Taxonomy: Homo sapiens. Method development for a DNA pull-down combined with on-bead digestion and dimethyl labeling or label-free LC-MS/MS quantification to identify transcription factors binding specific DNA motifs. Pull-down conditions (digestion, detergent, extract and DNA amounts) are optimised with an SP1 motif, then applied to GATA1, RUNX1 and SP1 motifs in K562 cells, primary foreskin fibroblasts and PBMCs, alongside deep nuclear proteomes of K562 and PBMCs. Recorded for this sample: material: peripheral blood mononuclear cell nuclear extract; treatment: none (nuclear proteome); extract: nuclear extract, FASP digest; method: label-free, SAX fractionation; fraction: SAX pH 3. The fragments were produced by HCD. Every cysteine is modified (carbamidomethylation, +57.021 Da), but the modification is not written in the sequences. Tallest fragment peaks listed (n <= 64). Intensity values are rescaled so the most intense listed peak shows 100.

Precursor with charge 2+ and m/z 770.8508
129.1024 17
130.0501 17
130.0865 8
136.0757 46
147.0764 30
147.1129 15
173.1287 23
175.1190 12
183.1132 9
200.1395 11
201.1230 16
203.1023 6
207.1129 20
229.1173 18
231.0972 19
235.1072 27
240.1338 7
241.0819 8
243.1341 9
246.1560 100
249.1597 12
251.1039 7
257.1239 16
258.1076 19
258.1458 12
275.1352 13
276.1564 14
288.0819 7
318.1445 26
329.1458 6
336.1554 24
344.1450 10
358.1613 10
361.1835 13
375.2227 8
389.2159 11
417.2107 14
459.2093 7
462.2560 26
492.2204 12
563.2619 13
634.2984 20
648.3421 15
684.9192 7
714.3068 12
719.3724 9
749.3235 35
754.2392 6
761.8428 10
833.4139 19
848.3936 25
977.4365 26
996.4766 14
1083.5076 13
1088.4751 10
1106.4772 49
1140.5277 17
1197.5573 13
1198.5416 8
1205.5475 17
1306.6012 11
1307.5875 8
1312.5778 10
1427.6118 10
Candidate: YATVEEVDAAMN[+0.9840]AR 0.99
Mods: deamidation on N12; Molecular formula: C64H101N17O25S; Bond coverage: 12 of 13; Measured neutral mass: 1539.687 Da; Residues whose order the peaks leave open: Y1-A2
Peak assignments: 136.0757 = imm(Y), 173.1287 = int(TV-CO), 175.1190 = y1+, 183.1132 = int(TV-H2O), 201.1230 = int(TV), 207.1129 = a2+, 229.1173 = int(VE), 235.1072 = b2+, 246.1560 = y2+, 258.1076 = int(DAA), 318.1445 = b3-H2O+, 336.1554 = b3+, 344.1450 = int(EVD), 358.1613 = int(VEE), 361.1835 = y3+, 417.2107 = b4-H2O+, 459.2093 = int(TVEE), 492.2204 = y4+, 563.2619 = y5+, 634.2984 = y6+, 749.3235 = y7+, 761.8428 = precursor-H2O++, 848.3936 = y8+, 977.4365 = y9+, 1088.4751 = y10-H2O+, 1106.4772 = y10+, 1205.5475 = y11+, 1306.6012 = y12+